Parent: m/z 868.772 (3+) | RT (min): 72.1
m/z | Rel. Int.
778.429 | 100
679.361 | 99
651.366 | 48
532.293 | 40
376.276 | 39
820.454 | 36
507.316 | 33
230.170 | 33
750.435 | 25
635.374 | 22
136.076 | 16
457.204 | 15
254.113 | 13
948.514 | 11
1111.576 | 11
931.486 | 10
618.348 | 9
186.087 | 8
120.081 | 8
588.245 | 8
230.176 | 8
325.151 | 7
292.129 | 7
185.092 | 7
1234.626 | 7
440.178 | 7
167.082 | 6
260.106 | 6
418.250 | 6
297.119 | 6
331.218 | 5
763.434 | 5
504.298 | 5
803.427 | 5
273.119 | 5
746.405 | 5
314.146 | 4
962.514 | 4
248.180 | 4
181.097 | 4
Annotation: 376.276 y1 | 507.316 y2 | 635.374 y3 | 763.434 y4 | 820.454 y5 | 948.514 y6 | 1111.576 y7 | 331.218 b1 | 418.250 b2 | 532.293 b3 | 679.361 b4 | 778.429 b5 | 962.514 b7 | 1234.626 b10 | 618.348 y3-NH3 | 746.405 y4-NH3 | 803.427 y5-NH3 | 931.486 y6-NH3 | 504.298 a3 | 651.366 a4 | 750.435 a5 | 167.082 internal-PS-H2O | 185.092 internal-PS | 186.087 internal-AN | 260.106 internal-MQ | 273.119 internal-SAN | 292.129 internal-QY | 314.146 internal-QGQ | 457.204 internal-PSSAN | 588.245 internal-PSSANM | 120.081 F immonium | 136.076 Y immonium | 230.170 tag ion
First choice: [TMT6plex]-TSNFVPSSANMQYQGQQMK[TMT6plex]
Estimated probability: 0.99
PTMs: a TMT 6/10/11-plex tag on the N-terminus and a TMT 6/10/11-plex tag on K19
Formula: C106[13C]8H180N28[15N]2O35S2
Monoisotopic mass: 2603.2878 Da
Explained intensity: 93%
Bonds covered: 14 of 18
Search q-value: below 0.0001
Protein: RNA-binding protein 33 (RBM33, Q96EV2)
Residues: 890-908
Observed mass: 2603.294 Da
Residues the ladder does not order: P6-S7, S8-N10, M11-Q12

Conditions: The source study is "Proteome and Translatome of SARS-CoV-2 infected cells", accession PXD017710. Derived from Homo sapiens. Conditions of this sample: run type: fraction series; material: cells; fraction: 6. The digestion used trypsin. Spectra were recorded on Q Exactive HF using HCD fragmentation.